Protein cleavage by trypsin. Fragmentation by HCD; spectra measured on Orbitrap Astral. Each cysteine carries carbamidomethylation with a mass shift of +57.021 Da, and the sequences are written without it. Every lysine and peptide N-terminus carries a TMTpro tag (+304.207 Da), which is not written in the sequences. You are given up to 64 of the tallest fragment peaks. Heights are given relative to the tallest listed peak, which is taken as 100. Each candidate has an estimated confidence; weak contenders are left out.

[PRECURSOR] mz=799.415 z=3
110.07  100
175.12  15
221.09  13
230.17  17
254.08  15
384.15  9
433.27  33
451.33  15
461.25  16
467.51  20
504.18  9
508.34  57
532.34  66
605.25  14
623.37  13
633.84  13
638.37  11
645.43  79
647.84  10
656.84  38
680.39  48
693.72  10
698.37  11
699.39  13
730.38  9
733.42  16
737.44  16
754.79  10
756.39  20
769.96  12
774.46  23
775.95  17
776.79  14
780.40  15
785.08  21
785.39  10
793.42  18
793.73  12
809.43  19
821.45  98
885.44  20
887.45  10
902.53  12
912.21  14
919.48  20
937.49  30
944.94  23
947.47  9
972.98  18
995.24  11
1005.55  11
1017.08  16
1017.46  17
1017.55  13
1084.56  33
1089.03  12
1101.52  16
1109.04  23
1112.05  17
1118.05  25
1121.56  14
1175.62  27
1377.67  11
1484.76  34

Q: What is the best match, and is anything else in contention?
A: QVIEQN[+0.9840]GTHFQEGDGK
Probability correct: 99%

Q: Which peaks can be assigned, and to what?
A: 451.33: y1, 508.34: y2, 623.37: y3, 680.39: y4, 809.43: y5, 937.49: y6, 1084.56: y7, 433.27: b1, 532.34: b2, 645.43: b3, 774.46: b4, 902.53: b5, 1017.55: b6, 1175.62: b8, 656.84: b9²⁺, 730.38: b10²⁺, 887.45: b13²⁺, 944.94: b14²⁺, 919.48: y6-H2O, 647.84: b9-H2O²⁺, 785.39: b11-H2O²⁺, 793.42: precursor-H2O³⁺, 793.73: precursor-NH3³⁺, 110.07: immonium H